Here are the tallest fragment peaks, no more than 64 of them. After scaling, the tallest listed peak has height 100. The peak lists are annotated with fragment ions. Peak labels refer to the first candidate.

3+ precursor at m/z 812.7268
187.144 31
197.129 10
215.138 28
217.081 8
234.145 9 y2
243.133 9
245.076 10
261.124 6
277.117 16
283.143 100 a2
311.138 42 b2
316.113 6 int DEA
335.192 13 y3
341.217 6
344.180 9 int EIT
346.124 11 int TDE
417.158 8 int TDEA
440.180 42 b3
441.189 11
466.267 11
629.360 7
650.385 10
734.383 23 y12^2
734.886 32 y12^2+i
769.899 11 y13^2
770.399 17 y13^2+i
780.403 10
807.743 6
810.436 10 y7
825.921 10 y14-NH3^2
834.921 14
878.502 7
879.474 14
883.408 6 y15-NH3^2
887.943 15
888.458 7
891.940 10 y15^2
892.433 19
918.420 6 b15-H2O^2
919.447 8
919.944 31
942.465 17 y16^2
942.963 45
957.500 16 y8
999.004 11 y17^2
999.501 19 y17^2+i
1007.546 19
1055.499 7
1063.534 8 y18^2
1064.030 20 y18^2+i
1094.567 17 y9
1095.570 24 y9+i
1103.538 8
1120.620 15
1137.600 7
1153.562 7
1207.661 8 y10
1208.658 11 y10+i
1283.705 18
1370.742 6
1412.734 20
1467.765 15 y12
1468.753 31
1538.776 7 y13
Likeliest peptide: YFEITDEAPYIHFLNTFTSK - secure, 99%
Mods: none
Precursor mass error: -4.1 ppm
Share of listed intensity explained: 53%
Backbone bonds with an ion: 12 of 19
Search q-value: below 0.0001
Protein's organism: Cricetulus griseus
Neutral mass: 2435.159 Da

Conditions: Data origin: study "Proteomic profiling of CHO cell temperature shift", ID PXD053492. Sample species: Cricetulus griseus. Sample details: strain: CHO-K1 (monoclonal antibody producing); material: cells; medium: SFM-II; treatment: temperature shift to 31 °C. Peptides were produced with trypsin as the protease. The instrument was Orbitrap Eclipse, and the fragmentation method was HCD.